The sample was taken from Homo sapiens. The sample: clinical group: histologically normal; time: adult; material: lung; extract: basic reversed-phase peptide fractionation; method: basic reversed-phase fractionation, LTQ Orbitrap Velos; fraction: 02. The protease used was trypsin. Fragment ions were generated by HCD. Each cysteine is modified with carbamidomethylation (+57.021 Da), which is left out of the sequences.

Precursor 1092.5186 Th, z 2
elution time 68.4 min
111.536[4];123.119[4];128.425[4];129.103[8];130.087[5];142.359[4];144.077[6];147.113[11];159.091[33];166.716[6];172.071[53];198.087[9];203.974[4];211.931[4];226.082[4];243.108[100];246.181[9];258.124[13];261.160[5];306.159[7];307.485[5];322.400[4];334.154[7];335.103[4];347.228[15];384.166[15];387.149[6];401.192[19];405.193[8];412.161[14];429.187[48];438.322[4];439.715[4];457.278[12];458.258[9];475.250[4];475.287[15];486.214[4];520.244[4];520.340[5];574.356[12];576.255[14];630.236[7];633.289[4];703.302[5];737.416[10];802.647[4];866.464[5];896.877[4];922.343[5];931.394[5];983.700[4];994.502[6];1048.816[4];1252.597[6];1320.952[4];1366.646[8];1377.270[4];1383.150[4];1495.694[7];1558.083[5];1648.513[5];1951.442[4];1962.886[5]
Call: [Carbamyl]-QAWFIENEEQEYVQTVK
Reliability: secure
Modifications: carbamylation on the N-terminus
Chemical formula: C98H142N24O33
Theoretical neutral mass: 2183.0171 Da
Precursor error: +2.5 ppm
Matched intensity: 73%
Bonds covered: 14 of 16
Source protein: Annexin A1 (ANXA1, P04083)
Taxon: Homo sapiens
Precursor neutral mass: 2183.023 Da
Order taken from the database: E8-Q10
What each peak is: y1-18 at 129.103, y1-17 at 130.087, a1 at 144.077, y1 at 147.113, Imm-W at 159.091, b1 at 172.071, b2-17 at 226.082, b2 at 243.108, y2 at 246.181, AW internal at 258.124, FI internal at 261.160, WF-28 internal at 306.159, WF internal at 334.154, y3 at 347.228, EEQ internal at 387.149, a3 at 401.192, AWF internal at 405.193, b3-17 at 412.161, b3 at 429.187, y4-18 at 457.278, y4-17 at 458.258, y4 at 475.287, y5 at 574.356, b4 at 576.255, y6 at 737.416, y7 at 866.464, y10 at 1252.597, y11 at 1366.646, y12 at 1495.694